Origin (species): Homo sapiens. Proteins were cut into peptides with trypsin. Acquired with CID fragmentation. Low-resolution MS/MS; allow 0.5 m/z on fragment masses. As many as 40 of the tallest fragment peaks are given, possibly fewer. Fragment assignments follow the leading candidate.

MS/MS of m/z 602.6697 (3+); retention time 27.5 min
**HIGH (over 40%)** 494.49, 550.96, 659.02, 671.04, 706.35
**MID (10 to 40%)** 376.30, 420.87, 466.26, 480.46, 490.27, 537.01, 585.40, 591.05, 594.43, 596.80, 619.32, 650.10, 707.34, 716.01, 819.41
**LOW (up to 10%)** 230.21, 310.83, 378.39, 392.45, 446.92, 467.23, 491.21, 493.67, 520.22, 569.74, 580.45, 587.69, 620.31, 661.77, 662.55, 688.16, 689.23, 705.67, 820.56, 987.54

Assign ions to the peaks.
  376.30 y1+
  490.27 y2+
  619.32 y3+
  706.35 y4+
  819.41 y5+
  671.04 y10++
  466.26 b2+
  420.87 b6++
  987.54 b7+
  494.49 b7++
  550.96 b8++
  594.43 b9++
  659.02 b10++
  716.01 b11++
  689.23 y4-NH3+
  661.77 y10-H2O++
  650.10 b10-H2O++
  585.40 b9-H2O++ or y8-NH3++
  596.80 prec-H2O+++
  467.23 b2+ isotope
  491.21 y2+ isotope
  707.34 y4+ isotope
  820.56 y5+ isotope

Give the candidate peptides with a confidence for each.
  [+229.1629]-VHPGYGFLSENK[+229.1629] | 99%